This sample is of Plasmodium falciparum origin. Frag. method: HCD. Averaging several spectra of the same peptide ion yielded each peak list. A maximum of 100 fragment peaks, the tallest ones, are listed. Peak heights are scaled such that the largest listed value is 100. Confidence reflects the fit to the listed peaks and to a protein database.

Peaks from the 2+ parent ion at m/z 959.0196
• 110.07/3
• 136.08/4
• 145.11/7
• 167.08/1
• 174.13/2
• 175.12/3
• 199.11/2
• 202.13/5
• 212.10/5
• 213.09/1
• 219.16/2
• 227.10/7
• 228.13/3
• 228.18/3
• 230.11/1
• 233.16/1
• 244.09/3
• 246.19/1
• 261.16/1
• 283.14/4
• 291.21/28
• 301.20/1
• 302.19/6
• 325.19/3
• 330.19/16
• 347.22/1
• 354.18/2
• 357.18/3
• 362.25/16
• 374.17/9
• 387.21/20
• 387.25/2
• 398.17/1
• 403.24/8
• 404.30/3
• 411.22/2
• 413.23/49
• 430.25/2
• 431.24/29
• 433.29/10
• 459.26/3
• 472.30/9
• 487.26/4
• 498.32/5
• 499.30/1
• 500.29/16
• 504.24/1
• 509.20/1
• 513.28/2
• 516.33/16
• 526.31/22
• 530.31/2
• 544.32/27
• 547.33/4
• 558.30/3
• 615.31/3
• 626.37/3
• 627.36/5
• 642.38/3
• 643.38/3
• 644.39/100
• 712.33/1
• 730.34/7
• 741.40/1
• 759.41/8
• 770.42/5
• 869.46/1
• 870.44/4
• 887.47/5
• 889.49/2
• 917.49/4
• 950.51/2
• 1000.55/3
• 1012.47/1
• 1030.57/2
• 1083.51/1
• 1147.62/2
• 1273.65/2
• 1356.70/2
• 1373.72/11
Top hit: [iTRAQ4plex]-GQTLPEFIQDPNAAK[iTRAQ4plex]
Match probability: 99%
Alternatives: none in contention
Modifications: an iTRAQ 4-plex tag on the N-terminus and an iTRAQ 4-plex tag on K15
Elemental formula: C80[13C]6H137N21[15N]2O26
Calculated monoisotopic mass: 1916.0247 Da
Intensity explained: 81%
Backbone bonds with an ion: 13 of 14
Annotation: 291.21 y1; 362.25 y2; 433.29 y3; 547.33 y4; 644.39 y5; 759.41 y6; 887.47 y7; 1000.55 y8; 1147.62 y9; 1373.72 y11; 202.13 b1; 330.19 b2; 431.24 b3; 544.32 b4; 770.42 b6; 917.49 b7; 1030.57 b8; 1273.65 b10; 530.31 y4-NH3; 627.36 y5-NH3; 741.40 y6-H2O; 869.46 y7-H2O; 870.44 y7-NH3; 1356.70 y11-NH3; 413.23 b3-H2O; 526.31 b4-H2O; 174.13 a1; 302.19 a2; 403.24 a3; 516.33 a4; 889.49 a7; 950.51 prec-NH3(2+); 199.11 internal PE-CO; 212.10 internal PN; 213.09 internal DP; 227.10 internal PE; 230.11 internal QT; 233.16 internal FI-CO; 244.09 internal QD; 261.16 internal FI; 283.14 internal PNA; 354.18 internal PNAA; 357.18 internal IQD; 374.17 internal PEF; 398.17 internal DPNA; 487.26 internal LPEF; 504.24 internal FIQD; 615.31 internal PEFIQ; 730.34 internal PEFIQD; 145.11 intact tag